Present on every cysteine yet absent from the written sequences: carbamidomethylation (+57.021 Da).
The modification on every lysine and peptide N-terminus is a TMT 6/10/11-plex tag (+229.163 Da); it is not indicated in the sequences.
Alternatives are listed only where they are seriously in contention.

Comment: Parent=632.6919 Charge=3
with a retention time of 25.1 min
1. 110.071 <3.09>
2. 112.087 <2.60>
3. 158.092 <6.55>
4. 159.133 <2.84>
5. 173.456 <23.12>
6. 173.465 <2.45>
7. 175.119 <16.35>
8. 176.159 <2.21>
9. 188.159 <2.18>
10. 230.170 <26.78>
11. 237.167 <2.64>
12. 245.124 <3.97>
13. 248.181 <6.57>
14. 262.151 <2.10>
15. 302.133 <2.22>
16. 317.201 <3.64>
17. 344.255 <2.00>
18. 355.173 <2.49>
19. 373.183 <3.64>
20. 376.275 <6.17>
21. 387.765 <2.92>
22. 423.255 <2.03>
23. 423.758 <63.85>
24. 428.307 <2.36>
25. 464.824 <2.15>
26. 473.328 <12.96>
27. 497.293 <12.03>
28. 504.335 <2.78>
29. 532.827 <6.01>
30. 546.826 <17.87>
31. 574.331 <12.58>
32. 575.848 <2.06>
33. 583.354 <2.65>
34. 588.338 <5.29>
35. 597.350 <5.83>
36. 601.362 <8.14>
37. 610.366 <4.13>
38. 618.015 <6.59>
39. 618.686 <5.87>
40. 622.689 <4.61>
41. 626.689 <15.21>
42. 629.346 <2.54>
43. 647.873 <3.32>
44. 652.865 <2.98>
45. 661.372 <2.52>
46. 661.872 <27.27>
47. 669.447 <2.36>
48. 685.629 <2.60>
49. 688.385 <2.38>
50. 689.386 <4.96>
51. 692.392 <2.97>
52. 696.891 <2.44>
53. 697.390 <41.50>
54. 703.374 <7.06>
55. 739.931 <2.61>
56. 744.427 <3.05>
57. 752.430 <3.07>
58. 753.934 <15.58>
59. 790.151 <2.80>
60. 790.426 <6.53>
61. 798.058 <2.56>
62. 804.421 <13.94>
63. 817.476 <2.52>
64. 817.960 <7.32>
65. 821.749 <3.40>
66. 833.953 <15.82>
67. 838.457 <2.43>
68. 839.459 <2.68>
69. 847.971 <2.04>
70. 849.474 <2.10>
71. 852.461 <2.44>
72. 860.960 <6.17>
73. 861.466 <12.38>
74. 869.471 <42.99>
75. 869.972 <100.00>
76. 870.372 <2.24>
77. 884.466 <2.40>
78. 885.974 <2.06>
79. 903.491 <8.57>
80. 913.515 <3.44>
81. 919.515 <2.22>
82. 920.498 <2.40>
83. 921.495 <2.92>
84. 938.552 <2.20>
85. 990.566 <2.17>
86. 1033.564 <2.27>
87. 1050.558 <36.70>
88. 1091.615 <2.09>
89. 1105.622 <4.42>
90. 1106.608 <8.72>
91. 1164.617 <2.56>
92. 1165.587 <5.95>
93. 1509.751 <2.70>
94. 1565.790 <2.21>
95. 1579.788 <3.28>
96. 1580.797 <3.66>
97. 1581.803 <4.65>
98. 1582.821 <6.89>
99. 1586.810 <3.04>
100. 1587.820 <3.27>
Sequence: SGKDFVTEALQSR (prob. 0.99)
Calculated mass: 1895.0518 Da
Explained intensity: 45%
From protein: Phosphomevalonate kinase (PMVK, Q15126)
Position in protein: 20-32
Observed mass: 1895.054 Da
Order not shown by the fragments: G2-K3
Peak annotations:
175.12	y1
262.15	y2
574.33	y5
703.37	y6
804.42	y7
903.49	y8
1050.56	y9
1165.59	y10
317.20	b1
423.76	b4(2+)
497.29	b5(2+)
546.83	b6(2+)
597.35	b7(2+)
661.87	b8(2+)
697.39	b9(2+)
753.93	b10(2+)
817.96	b11(2+)
158.09	y1-NH3
245.12	y2-NH3
373.18	y3-NH3
652.87	b8-H2O(2+)
688.39	b9-H2O(2+)
626.69	precursor-H2O(3+)
302.13	internal TEA
112.09	Imm-R-NH3
230.17	cleaved tag

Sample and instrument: The sample originates from Homo sapiens. Sample conditions: material: sperm from semen; clinical group: normal. enzyme=trypsin. The measurements used Orbitrap Fusion as the mass spectrometer and HCD for fragmentation.